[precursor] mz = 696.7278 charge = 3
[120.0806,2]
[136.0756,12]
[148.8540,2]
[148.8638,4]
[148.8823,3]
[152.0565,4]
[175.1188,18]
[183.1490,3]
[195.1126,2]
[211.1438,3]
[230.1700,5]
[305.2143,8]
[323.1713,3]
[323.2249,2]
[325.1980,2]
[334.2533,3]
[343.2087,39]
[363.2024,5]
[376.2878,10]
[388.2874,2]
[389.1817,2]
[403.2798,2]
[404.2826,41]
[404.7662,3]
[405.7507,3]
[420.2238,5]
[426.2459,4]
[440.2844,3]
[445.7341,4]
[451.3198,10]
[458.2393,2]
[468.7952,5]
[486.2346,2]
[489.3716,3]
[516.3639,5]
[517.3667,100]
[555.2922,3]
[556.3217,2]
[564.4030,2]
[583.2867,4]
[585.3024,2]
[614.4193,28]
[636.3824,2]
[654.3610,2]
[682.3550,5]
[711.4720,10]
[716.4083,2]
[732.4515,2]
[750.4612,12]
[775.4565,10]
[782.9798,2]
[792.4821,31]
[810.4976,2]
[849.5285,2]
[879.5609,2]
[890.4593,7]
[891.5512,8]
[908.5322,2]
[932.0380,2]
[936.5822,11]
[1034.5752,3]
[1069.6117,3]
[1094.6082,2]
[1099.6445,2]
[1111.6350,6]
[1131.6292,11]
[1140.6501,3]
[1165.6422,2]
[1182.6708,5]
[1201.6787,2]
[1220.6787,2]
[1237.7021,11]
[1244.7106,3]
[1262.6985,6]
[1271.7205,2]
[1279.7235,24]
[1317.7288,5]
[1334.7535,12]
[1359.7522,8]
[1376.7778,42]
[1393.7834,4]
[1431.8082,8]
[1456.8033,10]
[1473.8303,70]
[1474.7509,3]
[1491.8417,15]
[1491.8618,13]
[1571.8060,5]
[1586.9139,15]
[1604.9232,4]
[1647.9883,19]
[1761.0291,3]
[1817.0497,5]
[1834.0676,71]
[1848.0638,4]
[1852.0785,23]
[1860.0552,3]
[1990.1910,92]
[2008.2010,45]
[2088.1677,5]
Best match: (tmtpro)-VLPPPAGYVPIRT(ph)PAR, 99%
Elemental formula: C88[13C]7H156N23[15N]2O25P
Precursor error: -0.1 ppm
Protein: Splicing factor 3B subunit 1 (Sf3b1, Q99NB9)
Residues: 414-429
Stretches of unproven order: P5-A6, P10-R12, P14-A15
Fragment matches:
- Y immonium, 136.0756
- y1, 175.1188
- internal-LP-CO, 183.1490
- internal-PP, 195.1126
- internal-LP, 211.1438
- cleaved tag, 305.2143
- internal-PPAG, 323.1713
- y3-H2O, 325.1980
- y3, 343.2087
- internal-PPPA, 363.2024
- a1, 376.2878
- internal-PAGY, 389.1817
- b1, 404.2826
- internal-PPPAG, 420.2238
- y4-H3PO4, 426.2459
- y7 2+, 445.7341
- internal-PPAGY, 486.2346
- a2, 489.3716
- b2, 517.3667
- y10-H3PO4 2+, 556.3217
- internal-PPPAGY, 583.2867
- internal-PPAGYV, 585.3024
- b3, 614.4193
- b4, 711.4720
- b12 2+, 782.9798
- y7-H3PO4, 792.4821
- b6, 879.5609
- y7, 890.4593
- y8-H3PO4, 891.5512
- b7, 936.5822
- b8, 1099.6445
- y10-H3PO4, 1111.6350
- y11-H3PO4, 1182.6708
- y12-H3PO4, 1279.7235
- y13-H3PO4, 1376.7778
- y14-H3PO4, 1473.8303
- y13, 1474.7509
- y14, 1571.8060
- y15-H3PO4, 1586.9139
- b13-H3PO4, 1647.9883
- precursor, 2088.1677

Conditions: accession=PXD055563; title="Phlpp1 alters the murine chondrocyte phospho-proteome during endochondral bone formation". The sample is from Mus musculus. The digestion used trypsin. The measurements were made on Orbitrap Fusion Lumos.